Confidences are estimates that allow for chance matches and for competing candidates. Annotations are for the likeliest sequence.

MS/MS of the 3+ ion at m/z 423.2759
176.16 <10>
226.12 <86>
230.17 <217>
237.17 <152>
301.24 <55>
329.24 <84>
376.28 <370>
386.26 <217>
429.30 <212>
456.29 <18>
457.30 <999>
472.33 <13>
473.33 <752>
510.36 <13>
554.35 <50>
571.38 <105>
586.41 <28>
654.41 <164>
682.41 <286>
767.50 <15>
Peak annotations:
internal-PQ 226.12
intact tag 230.17
y2^2 237.17
a1 301.24
b1 329.24
y1 376.28
b2 386.26
a3 429.30
b3 457.30
y2 473.33
b4 554.35
y3 586.41
a5 654.41
b5 682.41
Best candidate: (tmt)-VGAPQLPK(tmt), confident
Mods: a TMT 6/10/11-plex tag on the N-terminus and a TMT 6/10/11-plex tag on K8
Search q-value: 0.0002
Protein match: Imaginal disk growth factor 6 (Idgf6, Q23997)
Species: Drosophila melanogaster

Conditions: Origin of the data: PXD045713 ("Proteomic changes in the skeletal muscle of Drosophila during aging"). In terms of species, the sample is from Drosophila melanogaster. The sample: run type: fraction series; strain: w1118; material: thorax (skeletal muscle), male; mixed conditions: age 1 week and 8 weeks; fraction: 1. The proteins had been digested by trypsin. Setup: Orbitrap Fusion, HCD.